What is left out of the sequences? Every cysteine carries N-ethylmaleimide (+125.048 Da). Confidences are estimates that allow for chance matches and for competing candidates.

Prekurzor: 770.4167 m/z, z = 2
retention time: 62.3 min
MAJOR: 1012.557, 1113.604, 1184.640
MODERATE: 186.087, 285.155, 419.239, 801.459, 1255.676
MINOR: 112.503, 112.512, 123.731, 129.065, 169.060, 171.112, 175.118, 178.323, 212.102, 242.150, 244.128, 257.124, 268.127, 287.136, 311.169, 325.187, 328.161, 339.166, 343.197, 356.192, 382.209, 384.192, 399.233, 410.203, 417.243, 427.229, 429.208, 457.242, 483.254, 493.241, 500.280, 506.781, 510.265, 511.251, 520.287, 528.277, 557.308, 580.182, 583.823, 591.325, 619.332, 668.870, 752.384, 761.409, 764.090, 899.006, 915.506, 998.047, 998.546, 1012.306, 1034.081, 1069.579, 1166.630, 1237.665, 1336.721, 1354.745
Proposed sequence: GQVAATPNPLATPFR
Certainty: 99%
Runners-up: none in contention
Monoisotopic mass: 1538.8205 Da | Intensity explained: 84% | Bonds covered: 11 of 14
Assignments: 169.060 = b2-NH3 | 171.112 = int. VA | 175.118 = y1 | 186.087 = b2 | 212.102 = int. PN | 242.150 = int. VAA | 244.128 = int. AAT | 268.127 = b3-NH3 | 285.155 = b3 | 325.187 = int. NPL | 339.166 = b4-NH3 | 343.197 = int. VAAT | 356.192 = b4 | 399.233 = a5 | 410.203 = b5-NH3 | 419.239 = y3 | 427.229 = b5 | 500.280 = a6 | 506.781 = y9++ | 510.265 = b6-H2O | 511.251 = b6-NH3 | 520.287 = y4 | 528.277 = b6 | 557.308 = y10++ | 583.823 = y11-H2O++ | 591.325 = y5 | 619.332 = y12-H2O++ | 668.870 = y13-H2O++ | 761.409 = p-H2O++ | 801.459 = y7 | 915.506 = y8 | 1012.557 = y9 | 1113.604 = y10 | 1166.630 = y11-H2O | 1184.640 = y11 | 1237.665 = y12-H2O | 1255.676 = y12 | 1354.745 = y13

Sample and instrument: Species listed for the study: Yarrowia lipolytica and Rhodotorula toruloides. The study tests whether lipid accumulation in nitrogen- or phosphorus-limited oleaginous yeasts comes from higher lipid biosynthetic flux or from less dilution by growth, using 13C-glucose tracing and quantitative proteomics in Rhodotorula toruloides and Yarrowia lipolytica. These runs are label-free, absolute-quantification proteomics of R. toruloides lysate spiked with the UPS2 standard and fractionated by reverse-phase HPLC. Experimental condition: strain: IFO0880; material: cells; method: label-free data-dependent acquisition, Orbitrap Fusion Lumos. Digestion was done with trypsin. The fragmentation method was HCD.